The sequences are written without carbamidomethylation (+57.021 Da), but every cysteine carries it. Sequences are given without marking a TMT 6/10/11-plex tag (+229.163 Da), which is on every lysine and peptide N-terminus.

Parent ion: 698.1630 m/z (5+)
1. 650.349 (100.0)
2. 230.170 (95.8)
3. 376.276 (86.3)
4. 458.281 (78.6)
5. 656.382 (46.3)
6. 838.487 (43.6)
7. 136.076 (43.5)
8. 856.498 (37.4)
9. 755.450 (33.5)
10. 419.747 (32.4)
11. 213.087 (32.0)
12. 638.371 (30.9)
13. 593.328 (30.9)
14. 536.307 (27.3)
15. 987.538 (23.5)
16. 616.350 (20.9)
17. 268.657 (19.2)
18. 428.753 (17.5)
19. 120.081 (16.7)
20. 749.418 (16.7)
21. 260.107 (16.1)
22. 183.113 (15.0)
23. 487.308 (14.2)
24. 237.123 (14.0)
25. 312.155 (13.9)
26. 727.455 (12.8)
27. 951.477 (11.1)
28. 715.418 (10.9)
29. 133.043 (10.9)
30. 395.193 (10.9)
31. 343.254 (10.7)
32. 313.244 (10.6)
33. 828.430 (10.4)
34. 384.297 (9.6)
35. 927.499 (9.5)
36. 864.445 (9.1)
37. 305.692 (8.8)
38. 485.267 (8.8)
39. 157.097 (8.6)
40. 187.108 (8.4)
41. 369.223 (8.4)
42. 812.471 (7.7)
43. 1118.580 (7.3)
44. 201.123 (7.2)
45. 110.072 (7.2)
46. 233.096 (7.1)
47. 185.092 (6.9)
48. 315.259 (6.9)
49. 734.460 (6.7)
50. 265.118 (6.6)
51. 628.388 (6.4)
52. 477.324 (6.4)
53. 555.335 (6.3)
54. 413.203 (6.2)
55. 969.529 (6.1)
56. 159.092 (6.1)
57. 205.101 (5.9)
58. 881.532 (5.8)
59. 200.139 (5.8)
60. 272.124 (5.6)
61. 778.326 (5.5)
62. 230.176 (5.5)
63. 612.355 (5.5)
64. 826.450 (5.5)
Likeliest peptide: IDPTVTMMQVEEKPDVTYSDVGGCK
Confidence in the match: 0.99
PTMs: only the fixed ones | Monoisotopic mass: 3485.7701 Da | Precursor mass error: +2.4 ppm | Matched intensity: 82% | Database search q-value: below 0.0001 | Protein's organism: Homo sapiens | Order taken from the database: Q9-Y18
Assigned peaks: 133.043 (immonium C(cam)), 136.076 (immonium Y), 157.097 (int(VG)), 183.113 (int(TV-H2O)), 185.092 (int(DP-CO)), 201.123 (int(TV)), 205.101 (int(TM-CO)), 213.087 (int(DP)), 230.170 (intact tag), 233.096 (int(TM)), 237.123 (int(TY-CO)), 260.107 (int(MQ)), 265.118 (int(TY)), 268.657 (y2++), 272.124 (int(DVG)), 312.155 (int(PDV)), 315.259 (a1), 343.254 (b1), 376.276 (y1), 413.203 (int(DPTV)), 458.281 (b2), 487.308 (int(EK)), 536.307 (y2), 555.335 (b3), 593.328 (y3), 616.350 (int(EEK)), 628.388 (a4), 638.371 (b4-H2O), 650.349 (y4), 656.382 (b4), 715.418 (int(VEEK)), 727.455 (a5), 749.418 (y5), 755.450 (b5), 838.487 (b6-H2O), 856.498 (b6), 864.445 (y6), 951.477 (y7), 969.529 (b7-H2O), 987.538 (b7), 1118.580 (b8)

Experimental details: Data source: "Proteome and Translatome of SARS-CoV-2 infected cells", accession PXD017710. Species sampled: Homo sapiens. Sample conditions: run type: fraction series; material: cells; fraction: 4. Proteins were digested with trypsin. Acquisition: HCD on Q Exactive HF.